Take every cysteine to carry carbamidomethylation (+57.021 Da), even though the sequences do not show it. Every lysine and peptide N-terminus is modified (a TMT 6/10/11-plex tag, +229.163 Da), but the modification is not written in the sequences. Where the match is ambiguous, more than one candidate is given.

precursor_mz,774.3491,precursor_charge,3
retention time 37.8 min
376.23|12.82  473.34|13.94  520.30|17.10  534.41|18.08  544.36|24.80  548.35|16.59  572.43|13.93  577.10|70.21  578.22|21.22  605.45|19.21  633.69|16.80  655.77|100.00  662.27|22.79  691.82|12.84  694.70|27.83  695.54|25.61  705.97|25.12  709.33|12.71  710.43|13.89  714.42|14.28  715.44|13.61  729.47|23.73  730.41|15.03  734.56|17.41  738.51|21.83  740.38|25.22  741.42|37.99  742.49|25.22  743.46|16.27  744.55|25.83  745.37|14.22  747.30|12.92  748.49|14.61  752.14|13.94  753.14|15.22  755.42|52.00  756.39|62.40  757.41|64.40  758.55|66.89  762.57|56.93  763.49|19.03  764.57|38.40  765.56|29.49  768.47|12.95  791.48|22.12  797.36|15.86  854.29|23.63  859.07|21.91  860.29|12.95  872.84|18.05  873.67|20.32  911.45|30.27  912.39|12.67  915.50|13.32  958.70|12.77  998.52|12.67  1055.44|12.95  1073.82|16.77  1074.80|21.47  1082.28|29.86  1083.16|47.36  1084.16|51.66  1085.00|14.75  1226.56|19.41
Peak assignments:
520.30,y6
740.38,y8 +YG
797.36,y9 +G
854.29,y10 +G
911.45,y11 +G
998.52,y12 +S
1055.44,y13 +G
1226.56,y16 +GGG
633.69,b13^2
662.27,b14^2 +G
705.97,b15^2 +S
734.56,b16^2 +G
762.57,b17^2 +G
791.48,b18^2 +G
872.84,b19^2 +Y
958.70,b22^2 +GGG
1073.82,b25^2 +SGS
714.42,b6-NH3
915.50,b9-NH3
577.10,y7 or b11^2
605.45,b12^2 or y16-NH3^2
768.47,precursor-H2O^3
912.39,y11 isotope
Ranking:
#1 GSRGGSGGSYGGGGSGGGYGGGSGSR	very strong, 99%
Elemental formula: C88[13C]4H142N33[15N]O37
Monoisotopic mass: 2320.0380 Da
Mass error: -5.4 ppm
Bond coverage: 11 of 25
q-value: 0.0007
Protein match: Keratin, type I cytoskeletal 9 (KRT9, P35527)
Measured neutral mass: 2320.025 Da
Stretches of unproven order: G1-Y10, S23-S25

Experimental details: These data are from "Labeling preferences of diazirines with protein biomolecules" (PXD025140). In terms of species, the sample is from Homo sapiens. The peptides come from proteins digested with trypsin. Instrument: Orbitrap Fusion; fragmentation: CID. Fragments were measured at unit resolution, so match them within 0.5 m/z.